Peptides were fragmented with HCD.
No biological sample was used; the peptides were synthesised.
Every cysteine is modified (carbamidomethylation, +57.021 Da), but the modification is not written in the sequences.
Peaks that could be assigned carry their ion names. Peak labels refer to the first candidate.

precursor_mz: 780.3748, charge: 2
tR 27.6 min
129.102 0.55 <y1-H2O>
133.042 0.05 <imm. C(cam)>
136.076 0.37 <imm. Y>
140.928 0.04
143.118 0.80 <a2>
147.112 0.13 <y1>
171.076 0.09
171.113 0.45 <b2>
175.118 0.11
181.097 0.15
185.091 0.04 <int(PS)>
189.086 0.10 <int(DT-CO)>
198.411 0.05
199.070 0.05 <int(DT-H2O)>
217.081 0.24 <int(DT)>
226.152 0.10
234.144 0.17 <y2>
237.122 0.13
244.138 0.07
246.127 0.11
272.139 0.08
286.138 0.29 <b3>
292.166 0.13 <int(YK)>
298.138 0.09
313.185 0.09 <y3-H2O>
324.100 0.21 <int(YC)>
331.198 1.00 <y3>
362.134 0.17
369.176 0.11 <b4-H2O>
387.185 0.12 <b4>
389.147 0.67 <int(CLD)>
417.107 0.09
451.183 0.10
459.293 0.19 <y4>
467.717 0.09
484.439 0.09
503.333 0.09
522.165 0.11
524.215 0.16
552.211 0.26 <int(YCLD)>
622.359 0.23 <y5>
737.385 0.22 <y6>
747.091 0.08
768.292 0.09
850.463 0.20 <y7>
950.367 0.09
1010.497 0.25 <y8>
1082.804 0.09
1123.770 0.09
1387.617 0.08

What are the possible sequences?
AVDTYCLDYKPSK
Assignment confidence: very high